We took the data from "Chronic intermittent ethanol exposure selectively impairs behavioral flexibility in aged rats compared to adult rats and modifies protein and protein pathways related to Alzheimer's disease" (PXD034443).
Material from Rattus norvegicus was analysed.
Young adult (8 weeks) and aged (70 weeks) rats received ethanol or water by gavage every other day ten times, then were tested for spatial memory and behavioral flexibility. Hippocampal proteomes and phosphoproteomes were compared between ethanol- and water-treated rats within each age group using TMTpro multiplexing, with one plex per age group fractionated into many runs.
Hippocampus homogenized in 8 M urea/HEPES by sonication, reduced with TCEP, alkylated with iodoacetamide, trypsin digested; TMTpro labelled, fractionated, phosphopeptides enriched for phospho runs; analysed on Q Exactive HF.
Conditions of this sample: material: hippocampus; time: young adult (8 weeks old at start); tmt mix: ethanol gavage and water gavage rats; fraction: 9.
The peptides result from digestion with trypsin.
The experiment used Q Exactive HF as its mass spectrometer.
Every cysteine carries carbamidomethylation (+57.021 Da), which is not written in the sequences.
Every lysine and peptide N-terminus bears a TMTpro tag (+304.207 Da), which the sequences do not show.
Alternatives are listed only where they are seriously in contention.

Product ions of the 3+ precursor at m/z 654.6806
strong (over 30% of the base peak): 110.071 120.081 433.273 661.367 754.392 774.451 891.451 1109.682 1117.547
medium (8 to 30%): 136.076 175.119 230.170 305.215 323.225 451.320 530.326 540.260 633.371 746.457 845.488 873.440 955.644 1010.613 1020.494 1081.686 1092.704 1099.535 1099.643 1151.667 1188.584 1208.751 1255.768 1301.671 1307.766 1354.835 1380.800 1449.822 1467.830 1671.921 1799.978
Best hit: GAPMLAPEHTLMSFR
Reliability: 99%
Also possible: none
Calculated mass: 1961.0188 Da; Precursor mass error: +0.6 ppm; Matched intensity: 66%; Backbone bonds with an ion: 10 of 14; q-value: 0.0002; Neutral mass: 1961.020 Da
Interpreted peaks:
b(4)	661.367
y(9)	1117.547
b(2)	433.273
immonium H	110.071
y(7)	891.451
y(6)	754.392
immonium F	120.081
b(5)	774.451
b(6)	845.488
y(10)	1188.584
y(8)	1020.494
y(7)-H2O	873.440
b(3)	530.326
a(4)	633.371
y(9)-H2O	1099.535
y(1)	175.119
tag ion	305.215
y(4)	540.260
a(5)	746.457
y(11)	1301.671